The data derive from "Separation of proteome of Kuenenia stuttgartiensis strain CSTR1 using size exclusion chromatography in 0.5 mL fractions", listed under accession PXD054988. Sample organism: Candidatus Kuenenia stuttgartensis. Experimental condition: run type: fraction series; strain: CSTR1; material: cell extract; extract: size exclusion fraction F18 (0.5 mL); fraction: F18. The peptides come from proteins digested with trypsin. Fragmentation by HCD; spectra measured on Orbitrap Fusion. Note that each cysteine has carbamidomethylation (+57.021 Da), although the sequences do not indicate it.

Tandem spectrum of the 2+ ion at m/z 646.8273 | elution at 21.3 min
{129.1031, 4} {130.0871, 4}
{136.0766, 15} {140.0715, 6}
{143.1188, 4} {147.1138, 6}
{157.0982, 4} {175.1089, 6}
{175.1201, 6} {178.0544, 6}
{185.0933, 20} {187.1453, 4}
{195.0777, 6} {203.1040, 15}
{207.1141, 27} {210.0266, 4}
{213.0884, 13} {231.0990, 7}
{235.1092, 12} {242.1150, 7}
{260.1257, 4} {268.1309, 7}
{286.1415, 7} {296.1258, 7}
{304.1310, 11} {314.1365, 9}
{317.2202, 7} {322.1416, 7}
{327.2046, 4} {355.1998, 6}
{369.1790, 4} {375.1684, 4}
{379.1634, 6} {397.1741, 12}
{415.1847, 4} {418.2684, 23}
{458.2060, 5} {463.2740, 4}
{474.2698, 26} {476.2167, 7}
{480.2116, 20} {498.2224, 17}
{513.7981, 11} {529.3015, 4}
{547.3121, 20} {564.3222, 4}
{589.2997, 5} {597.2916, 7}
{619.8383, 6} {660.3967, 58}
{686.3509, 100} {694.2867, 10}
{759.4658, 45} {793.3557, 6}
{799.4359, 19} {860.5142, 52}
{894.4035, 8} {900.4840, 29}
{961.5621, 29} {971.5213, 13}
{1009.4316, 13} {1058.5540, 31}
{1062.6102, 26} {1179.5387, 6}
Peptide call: AYSATIPDGIER
Conf.: 99%
Formula: C56H89N15O20; Error: -0.6 ppm; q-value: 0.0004; Protein match: Putative glucosylglycerate synthase (KsCSTR_46950, Q1PW44); Organism: Kuenenia stuttgartiensis; Neutral mass: 1291.640 Da; Stretches of unproven order: A1-Y2, G9-E11
Ion assignments: 686.3509 y6; 1058.5540 y10; 900.4840 y8; 207.1141 a2; 474.2698 y4; 799.4359 y7; 136.0766 imm Y; 971.5213 y9; 235.1092 b2; 304.1310 b3-H2O; 242.1150 int SAT-H2O; 322.1416 b3; 286.1415 int DGI; 476.2167 b5-H2O; 175.1201 y1; 589.2997 y5; 415.1847 int DGIE; 260.1257 int SAT; 375.1684 b4-H2O
Another precursor seems to contribute: ETTTTVLETGLK, 2+, precursor 646.85. Ions: 147.1138 y1; 231.0990 b2; 317.2202 y3; 418.2684 y4; 547.3121 y5; 660.3967 y6; 759.4658 y7; 860.5142 y8; 961.5621 y9; 1062.6102 y10